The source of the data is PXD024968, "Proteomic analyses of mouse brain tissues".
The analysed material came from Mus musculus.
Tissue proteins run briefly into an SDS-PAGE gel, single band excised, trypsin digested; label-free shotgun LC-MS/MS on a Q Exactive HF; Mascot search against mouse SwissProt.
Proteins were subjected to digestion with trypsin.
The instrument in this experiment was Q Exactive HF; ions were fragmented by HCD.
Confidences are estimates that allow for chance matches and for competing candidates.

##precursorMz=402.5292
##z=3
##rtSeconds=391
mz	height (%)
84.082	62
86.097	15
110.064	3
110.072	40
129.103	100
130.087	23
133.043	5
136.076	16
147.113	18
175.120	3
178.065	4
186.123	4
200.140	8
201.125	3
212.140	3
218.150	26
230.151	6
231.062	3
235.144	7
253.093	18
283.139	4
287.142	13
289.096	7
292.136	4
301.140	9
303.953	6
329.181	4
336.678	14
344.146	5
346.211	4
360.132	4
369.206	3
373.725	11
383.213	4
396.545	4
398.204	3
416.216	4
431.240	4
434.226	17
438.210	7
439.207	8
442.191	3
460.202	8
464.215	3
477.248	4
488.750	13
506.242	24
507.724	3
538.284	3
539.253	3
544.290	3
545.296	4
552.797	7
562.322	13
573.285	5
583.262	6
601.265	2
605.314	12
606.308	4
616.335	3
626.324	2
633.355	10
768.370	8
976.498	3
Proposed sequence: HDGKYVC(cam)QAK
Match confidence: secure, 99%
Other candidates: none found
Mods: carbamidomethylation on C7; Error: -0.1 ppm; Explained intensity: 63%; Bonds covered: 7 of 9; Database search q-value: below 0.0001; From protein: Titin (Ttn, A2ASS6); Protein positions: 5440-5449; Protein's organism: Mus musculus; Observed mass: 1204.566 Da; Order taken from the database: H1-D2, G3-K4
Peak annotations: immonium K-NH3 = 84.082, immonium H = 110.072, y1-H2O = 129.103, y1-NH3 = 130.087, immonium C(cam) = 133.043, immonium Y = 136.076, y1 = 147.113, y2-H2O = 200.140, y2-NH3 = 201.125, y2 = 218.150, b2 = 253.093, b5-H2O++ = 292.136, b5++ = 301.140, y3-NH3 = 329.181, y3 = 346.211, internal C(cam)QA = 360.132, b4 = 438.210, internal DGKY = 464.215, y8++ = 477.248, y4 = 506.242, b5-H2O = 583.262, y5 = 605.314, y6 = 768.370
Likely interfering peptide: TKDDLAKSEAK [z=3] - b2 = 230.151, y4 = 434.226, b4 = 460.202, y5 = 562.322, b5 = 573.285, y6 = 633.355, y9 = 976.498